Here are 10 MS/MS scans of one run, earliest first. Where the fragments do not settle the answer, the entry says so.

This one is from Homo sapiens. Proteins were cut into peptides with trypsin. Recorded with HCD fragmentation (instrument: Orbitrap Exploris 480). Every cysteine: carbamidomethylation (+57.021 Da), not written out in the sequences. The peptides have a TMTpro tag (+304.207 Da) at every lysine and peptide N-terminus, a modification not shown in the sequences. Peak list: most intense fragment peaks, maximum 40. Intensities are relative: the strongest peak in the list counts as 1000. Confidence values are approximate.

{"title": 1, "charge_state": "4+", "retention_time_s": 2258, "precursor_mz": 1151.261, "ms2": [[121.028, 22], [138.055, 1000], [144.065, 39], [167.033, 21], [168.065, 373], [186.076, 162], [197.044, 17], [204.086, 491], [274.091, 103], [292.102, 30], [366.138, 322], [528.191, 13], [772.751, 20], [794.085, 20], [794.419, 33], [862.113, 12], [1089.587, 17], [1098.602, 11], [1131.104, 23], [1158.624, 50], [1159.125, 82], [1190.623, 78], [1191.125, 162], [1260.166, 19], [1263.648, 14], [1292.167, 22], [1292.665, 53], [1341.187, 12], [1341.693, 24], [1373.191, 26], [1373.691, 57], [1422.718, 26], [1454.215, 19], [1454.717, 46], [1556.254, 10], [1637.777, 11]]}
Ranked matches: no confident match

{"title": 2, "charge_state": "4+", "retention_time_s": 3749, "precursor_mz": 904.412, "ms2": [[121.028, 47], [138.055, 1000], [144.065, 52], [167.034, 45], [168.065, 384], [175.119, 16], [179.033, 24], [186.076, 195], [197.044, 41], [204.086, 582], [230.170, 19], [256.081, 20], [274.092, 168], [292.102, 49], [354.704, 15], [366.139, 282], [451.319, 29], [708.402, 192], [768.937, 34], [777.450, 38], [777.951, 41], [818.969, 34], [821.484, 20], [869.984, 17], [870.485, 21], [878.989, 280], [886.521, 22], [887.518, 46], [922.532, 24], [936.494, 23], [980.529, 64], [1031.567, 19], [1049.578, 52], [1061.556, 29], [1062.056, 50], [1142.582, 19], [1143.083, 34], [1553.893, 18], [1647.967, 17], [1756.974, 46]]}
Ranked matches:
1. GGNVTLPCK plus an N-glycan near 2061 Da; its composition is open (prob. 0.90)
Annotation: 138.055 HexNAc fragment oxonium; 144.065 HexNAc fragment oxonium; 168.065 HexNAc-2H2O oxonium; 186.076 HexNAc-H2O oxonium; 204.086 HexNAc oxonium; 354.704 y(3) 2+; 366.139 HexHexNAc oxonium; 451.319 y(1); 708.402 y(3); 777.450 Y0 2+; 777.951 Y0 2+ M+1; 821.484 y(4); 878.989 Y1 2+; 922.532 y(5); 980.529 Y2 2+; 1061.556 Y3 2+; 1062.056 Y3 2+ M+1; 1142.582 Y4 2+; 1143.083 Y4 2+ M+1; 1553.893 Y0; 1756.974 Y1

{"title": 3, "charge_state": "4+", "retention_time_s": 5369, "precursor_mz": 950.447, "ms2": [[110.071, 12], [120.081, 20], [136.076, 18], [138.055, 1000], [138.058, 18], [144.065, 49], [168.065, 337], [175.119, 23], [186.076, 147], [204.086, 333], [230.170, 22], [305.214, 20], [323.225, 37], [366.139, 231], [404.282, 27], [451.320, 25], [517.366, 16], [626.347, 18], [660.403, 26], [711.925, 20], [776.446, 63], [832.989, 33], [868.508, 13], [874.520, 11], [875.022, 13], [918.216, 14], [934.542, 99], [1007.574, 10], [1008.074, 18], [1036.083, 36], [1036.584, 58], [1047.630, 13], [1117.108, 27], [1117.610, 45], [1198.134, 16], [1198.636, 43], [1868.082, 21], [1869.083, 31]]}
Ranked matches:
1. VITVQVAN[Glycan:HexNAc5Hex6Fuc1]FTLR (prob. 0.90)
Annotation: 120.081 imm(F); 138.055 HexNAc fragment oxonium; 144.065 HexNAc fragment oxonium; 168.065 HexNAc-2H2O oxonium; 175.119 y(1); 186.076 HexNAc-H2O oxonium; 204.086 HexNAc oxonium; 305.214 cleaved tag; 366.139 HexHexNAc oxonium; 404.282 b(1); 517.366 b(2); 832.989 Y0 2+; 934.542 Y1 2+; 1007.574 Y1+Fuc 2+; 1008.074 Y1+Fuc 2+ M+1; 1036.083 Y2 2+; 1036.584 Y2 2+ M+1; 1117.108 Y3 2+; 1117.610 Y3 2+ M+1; 1198.134 Y4 2+; 1198.636 Y4 2+ M+1; 1868.082 Y1; 1869.083 Y1 M+1

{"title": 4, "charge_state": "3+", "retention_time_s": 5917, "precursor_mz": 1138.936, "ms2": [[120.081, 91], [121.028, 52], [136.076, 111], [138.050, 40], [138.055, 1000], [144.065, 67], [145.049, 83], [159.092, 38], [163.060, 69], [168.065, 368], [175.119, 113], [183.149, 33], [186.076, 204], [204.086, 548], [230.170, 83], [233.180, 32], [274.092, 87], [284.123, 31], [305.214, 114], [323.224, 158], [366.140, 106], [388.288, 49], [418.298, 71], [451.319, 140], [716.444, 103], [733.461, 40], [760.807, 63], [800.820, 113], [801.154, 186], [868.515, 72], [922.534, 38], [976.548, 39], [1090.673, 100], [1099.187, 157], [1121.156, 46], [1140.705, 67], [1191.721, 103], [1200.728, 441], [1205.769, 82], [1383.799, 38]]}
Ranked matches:
1. LNFTLVGKPLLAFR plus an N-glycan near 1216 Da; its composition is open, taking the precursor as the M+1 isotope peak (prob. 0.90)
Annotation: 120.081 imm(F); 138.055 HexNAc fragment oxonium; 144.065 HexNAc fragment oxonium; 168.065 HexNAc-2H2O oxonium; 175.119 y(1); 186.076 HexNAc-H2O oxonium; 204.086 HexNAc oxonium; 305.214 cleaved tag; 366.140 HexHexNAc oxonium; 418.298 b(1); 716.444 y(6); 800.820 Y1 3+; 801.154 Y1 3+ M+1; 868.515 Y2 3+; 922.534 Y3 3+; 976.548 Y4 3+; 1099.187 Y0 2+; 1200.728 Y1 2+; 1205.769 y(8)

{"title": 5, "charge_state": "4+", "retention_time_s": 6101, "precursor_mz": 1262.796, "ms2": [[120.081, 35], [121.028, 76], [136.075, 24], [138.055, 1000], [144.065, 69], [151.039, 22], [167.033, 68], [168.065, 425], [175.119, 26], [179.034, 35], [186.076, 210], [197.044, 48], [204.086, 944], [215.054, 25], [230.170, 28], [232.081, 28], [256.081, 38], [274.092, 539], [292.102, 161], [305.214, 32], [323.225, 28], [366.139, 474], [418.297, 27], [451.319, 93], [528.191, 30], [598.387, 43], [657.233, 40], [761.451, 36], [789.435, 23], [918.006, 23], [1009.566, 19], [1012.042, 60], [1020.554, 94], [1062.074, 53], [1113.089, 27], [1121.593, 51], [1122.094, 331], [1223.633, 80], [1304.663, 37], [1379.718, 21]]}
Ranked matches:
1. LNAENNATFYFK plus an N-glycan near 3008 Da; its composition is open (prob. 0.90)
Annotation: 120.081 imm(F); 136.075 imm(Y); 138.055 HexNAc fragment oxonium; 144.065 HexNAc fragment oxonium; 168.065 HexNAc-2H2O oxonium; 186.076 HexNAc-H2O oxonium; 204.086 HexNAc oxonium; 274.092 NeuAc-H2O oxonium; 292.102 NeuAc oxonium; 305.214 cleaved tag; 366.139 HexHexNAc oxonium; 418.297 b(1); 451.319 y(1); 528.191 Hex2HexNAc oxonium; 598.387 y(2); 657.233 HexHexNAcNeuAc oxonium; 761.451 y(3); 1009.566 y(5); 1020.554 Y0 2+; 1122.094 Y1 2+; 1223.633 Y2 2+; 1304.663 Y3 2+

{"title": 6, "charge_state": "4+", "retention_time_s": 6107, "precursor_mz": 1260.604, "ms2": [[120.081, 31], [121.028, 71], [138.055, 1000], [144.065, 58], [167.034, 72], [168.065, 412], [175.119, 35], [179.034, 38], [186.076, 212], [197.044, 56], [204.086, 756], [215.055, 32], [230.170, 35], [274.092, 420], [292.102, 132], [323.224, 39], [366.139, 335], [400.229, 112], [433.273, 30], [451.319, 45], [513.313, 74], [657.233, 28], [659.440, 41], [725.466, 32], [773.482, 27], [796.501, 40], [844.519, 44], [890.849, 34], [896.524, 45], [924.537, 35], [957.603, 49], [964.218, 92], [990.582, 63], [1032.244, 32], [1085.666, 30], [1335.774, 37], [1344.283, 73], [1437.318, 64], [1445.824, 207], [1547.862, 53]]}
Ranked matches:
1. QLINALQINNTAVGHALVLPAGR with an N-glycan of about 2352 Da, composition not settled (prob. 0.90)
Annotation: 138.055 HexNAc fragment oxonium; 144.065 HexNAc fragment oxonium; 168.065 HexNAc-2H2O oxonium; 175.119 y(1); 186.076 HexNAc-H2O oxonium; 204.086 HexNAc oxonium; 274.092 NeuAc-H2O oxonium; 292.102 NeuAc oxonium; 366.139 HexHexNAc oxonium; 400.229 y(4); 433.273 b(1); 513.313 y(5); 657.233 HexHexNAcNeuAc oxonium; 659.440 b(3); 725.466 y(7); 773.482 b(4); 796.501 y(8); 844.519 b(5); 896.524 Y0 3+; 957.603 b(6); 964.218 Y1 3+; 990.582 y(10); 1085.666 b(7); 1344.283 Y0 2+; 1445.824 Y1 2+

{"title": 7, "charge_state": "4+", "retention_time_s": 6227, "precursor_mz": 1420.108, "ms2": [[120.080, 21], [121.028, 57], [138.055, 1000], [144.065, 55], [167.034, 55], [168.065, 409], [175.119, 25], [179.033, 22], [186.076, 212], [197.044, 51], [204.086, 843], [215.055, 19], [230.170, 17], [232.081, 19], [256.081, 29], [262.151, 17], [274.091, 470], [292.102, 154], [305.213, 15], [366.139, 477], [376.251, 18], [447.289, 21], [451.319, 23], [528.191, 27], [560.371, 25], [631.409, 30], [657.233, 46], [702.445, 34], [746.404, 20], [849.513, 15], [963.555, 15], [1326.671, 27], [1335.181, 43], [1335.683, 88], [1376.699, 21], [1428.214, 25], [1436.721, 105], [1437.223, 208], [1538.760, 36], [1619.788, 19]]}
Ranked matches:
1. AALAAFNAQNNGSNFQLEEISR carrying about 3008 Da of N-glycan of unsettled composition (prob. 0.90)
Annotation: 120.080 imm(F); 138.055 HexNAc fragment oxonium; 144.065 HexNAc fragment oxonium; 168.065 HexNAc-2H2O oxonium; 175.119 y(1); 186.076 HexNAc-H2O oxonium; 204.086 HexNAc oxonium; 262.151 y(2); 274.091 NeuAc-H2O oxonium; 292.102 NeuAc oxonium; 305.213 cleaved tag; 366.139 HexHexNAc oxonium; 376.251 b(1); 447.289 b(2); 528.191 Hex2HexNAc oxonium; 560.371 b(3); 631.409 b(4); 657.233 HexHexNAcNeuAc oxonium; 702.445 b(5); 746.404 y(6); 849.513 b(6); 963.555 b(7); 1335.181 Y0 2+; 1335.683 Y0 2+ M+1; 1436.721 Y1 2+; 1437.223 Y1 2+ M+1

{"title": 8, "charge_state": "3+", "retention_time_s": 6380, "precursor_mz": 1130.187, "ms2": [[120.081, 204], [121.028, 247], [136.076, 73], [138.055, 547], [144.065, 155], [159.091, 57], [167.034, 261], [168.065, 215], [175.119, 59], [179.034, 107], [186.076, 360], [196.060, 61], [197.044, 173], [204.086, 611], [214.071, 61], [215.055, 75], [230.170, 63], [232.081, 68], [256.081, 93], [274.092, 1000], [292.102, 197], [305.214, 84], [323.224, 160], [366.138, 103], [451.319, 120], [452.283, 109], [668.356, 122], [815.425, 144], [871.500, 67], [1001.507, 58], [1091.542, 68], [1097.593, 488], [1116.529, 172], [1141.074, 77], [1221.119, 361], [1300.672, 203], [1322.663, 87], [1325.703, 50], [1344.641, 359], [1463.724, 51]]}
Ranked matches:
1. FSEFWDLDPEVRPTSAVAA, carrying O-linked sugar of composition HexNAc1Hex1NeuAc2 (+947.323 Da) at an undetermined site (prob. 0.90)
Annotation: 120.081 imm(F); 138.055 HexNAc fragment oxonium; 144.065 HexNAc fragment oxonium; 159.091 imm(W); 168.065 HexNAc-2H2O oxonium; 186.076 HexNAc-H2O oxonium; 204.086 HexNAc oxonium; 274.092 NeuAc-H2O oxonium; 292.102 NeuAc oxonium; 305.214 cleaved tag; 366.138 HexHexNAc oxonium; 452.283 b(1); 668.356 b(3); 815.425 b(4); 871.500 y(9); 1001.507 b(5); 1091.542 b(16) 2+; 1097.593 y(11); 1116.529 b(6); 1141.074 b(17) 2+; 1221.119 Y0 2+; 1322.663 Y1 2+; 1325.703 y(13); 1344.641 b(8)

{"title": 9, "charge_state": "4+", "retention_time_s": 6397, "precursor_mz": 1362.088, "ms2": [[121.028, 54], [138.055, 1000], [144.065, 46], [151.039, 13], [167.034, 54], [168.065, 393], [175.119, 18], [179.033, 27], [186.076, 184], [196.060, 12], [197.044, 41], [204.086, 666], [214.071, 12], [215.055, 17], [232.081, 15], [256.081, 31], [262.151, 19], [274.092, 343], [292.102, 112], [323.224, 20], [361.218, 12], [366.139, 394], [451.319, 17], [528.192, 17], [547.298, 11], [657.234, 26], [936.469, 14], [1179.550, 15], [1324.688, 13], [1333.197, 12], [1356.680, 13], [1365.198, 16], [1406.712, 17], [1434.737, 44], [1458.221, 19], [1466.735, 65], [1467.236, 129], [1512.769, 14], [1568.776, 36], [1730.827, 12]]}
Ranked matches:
1. M[Oxidation]LNTSSLLEQLNEQFNWVSR, glycosylated (about 2716 Da of glycan, composition uncertain) (prob. 0.90)
Annotation: 138.055 HexNAc fragment oxonium; 144.065 HexNAc fragment oxonium; 168.065 HexNAc-2H2O oxonium; 175.119 y(1); 186.076 HexNAc-H2O oxonium; 204.086 HexNAc oxonium; 262.151 y(2); 274.092 NeuAc-H2O oxonium; 292.102 NeuAc oxonium; 361.218 y(3); 366.139 HexHexNAc oxonium; 528.192 Hex2HexNAc oxonium; 547.298 y(4); 657.234 HexHexNAcNeuAc oxonium; 936.469 y(7); 1179.550 y(9); 1365.198 Y0 2+; 1466.735 Y1 2+; 1467.236 Y1 2+ M+1

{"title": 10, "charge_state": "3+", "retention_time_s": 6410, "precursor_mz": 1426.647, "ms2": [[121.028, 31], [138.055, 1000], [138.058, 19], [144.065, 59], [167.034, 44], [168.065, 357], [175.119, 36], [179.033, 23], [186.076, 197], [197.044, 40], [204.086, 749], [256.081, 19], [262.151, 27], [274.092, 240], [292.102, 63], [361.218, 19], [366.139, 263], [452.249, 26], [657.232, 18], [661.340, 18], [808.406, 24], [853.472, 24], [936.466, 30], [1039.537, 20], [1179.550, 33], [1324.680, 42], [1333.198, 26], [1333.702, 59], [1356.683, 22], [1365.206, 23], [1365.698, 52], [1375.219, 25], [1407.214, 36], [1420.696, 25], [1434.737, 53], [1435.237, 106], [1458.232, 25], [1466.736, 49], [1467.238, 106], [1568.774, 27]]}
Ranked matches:
1. M[Oxidation]LN[Glycan:HexNAc3Hex4NeuAc1]TSSLLEQLNEQFNWVSR (prob. 0.90)
Annotation: 138.055 HexNAc fragment oxonium; 144.065 HexNAc fragment oxonium; 168.065 HexNAc-2H2O oxonium; 175.119 y(1); 186.076 HexNAc-H2O oxonium; 204.086 HexNAc oxonium; 262.151 y(2); 274.092 NeuAc-H2O oxonium; 292.102 NeuAc oxonium; 361.218 y(3); 366.139 HexHexNAc oxonium; 452.249 b(1); 657.232 HexHexNAcNeuAc oxonium; 661.340 y(5); 808.406 y(6); 936.466 y(7); 1179.550 y(9); 1365.206 Y0 2+; 1365.698 Y0 2+ M+1; 1420.696 y(11); 1466.736 Y1 2+; 1467.238 Y1 2+ M+1